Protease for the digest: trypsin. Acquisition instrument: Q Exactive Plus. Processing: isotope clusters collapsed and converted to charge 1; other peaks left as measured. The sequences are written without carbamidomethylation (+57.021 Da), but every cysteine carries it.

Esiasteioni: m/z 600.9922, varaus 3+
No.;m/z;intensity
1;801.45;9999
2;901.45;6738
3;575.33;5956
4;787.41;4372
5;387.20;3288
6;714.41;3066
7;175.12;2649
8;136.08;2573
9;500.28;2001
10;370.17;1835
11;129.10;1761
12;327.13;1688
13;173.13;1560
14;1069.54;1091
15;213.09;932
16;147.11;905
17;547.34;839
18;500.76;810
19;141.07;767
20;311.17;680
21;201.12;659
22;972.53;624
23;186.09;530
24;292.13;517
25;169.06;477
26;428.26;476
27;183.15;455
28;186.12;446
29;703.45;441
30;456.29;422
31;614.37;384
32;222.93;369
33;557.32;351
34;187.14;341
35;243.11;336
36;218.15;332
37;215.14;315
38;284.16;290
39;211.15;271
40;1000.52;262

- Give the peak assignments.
  801.45: y7
901.45: b8
575.33: b5
787.41: b7
387.20: y3
714.41: y6
175.12: y1
500.28: y4
370.17: y3-NH3
327.13: internal PDN
173.13: internal SI-CO
1069.54: b10-H2O
213.09: internal PD
547.34: a5
500.76: b9++
201.12: internal SI
972.53: a9
428.26: b4
183.15: internal LP-CO
557.32: b5-H2O
187.14: internal IT-CO
215.14: internal IT
211.15: internal LP
1000.52: b9

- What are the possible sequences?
  RLASFPDNVSITLPDR (0.99)

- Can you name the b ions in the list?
  b4, b5, b7, b8 and b9.